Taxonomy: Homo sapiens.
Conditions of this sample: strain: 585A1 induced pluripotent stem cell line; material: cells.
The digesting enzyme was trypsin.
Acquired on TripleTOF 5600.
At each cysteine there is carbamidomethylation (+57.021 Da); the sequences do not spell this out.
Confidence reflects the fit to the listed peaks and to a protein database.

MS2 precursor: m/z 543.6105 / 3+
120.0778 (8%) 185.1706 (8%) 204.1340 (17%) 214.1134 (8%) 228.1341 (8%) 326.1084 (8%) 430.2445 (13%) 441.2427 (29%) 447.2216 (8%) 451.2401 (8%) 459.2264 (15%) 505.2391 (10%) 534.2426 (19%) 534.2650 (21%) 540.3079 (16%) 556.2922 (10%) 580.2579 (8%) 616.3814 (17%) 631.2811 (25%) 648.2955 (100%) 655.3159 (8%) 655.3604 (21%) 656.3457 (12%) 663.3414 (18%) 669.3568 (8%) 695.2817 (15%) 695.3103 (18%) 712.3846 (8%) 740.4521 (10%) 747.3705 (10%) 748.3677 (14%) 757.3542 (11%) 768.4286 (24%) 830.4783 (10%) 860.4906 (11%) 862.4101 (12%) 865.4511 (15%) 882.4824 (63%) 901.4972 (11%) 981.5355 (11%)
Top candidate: VPPFVDLNVNSNEGK - secure
Formula: C72H113N19O24; Calculated mass: 1627.8206 Da; Precursor error: -6.7 ppm; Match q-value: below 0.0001; Protein: ATP-dependent RNA helicase DDX18 (DDX18, Q9NVP1); Taxon: Homo sapiens; Measured neutral mass: 1627.810 Da; Order taken from the database: V1-F4, D6-L7, N12-E13, G14-K15
Fragment ions: 204.1340 = y2 | 447.2216 = y4 | 534.2426 = y5 | 648.2955 = y6 | 747.3705 = y7 | 441.2427 = b4 | 540.3079 = b5 | 768.4286 = b7 | 882.4824 = b8 | 981.5355 = b9 | 865.4511 = b8-NH3 | 228.1341 = internal LN | 459.2264 = internal PFVD | 669.3568 = internal PPFVDL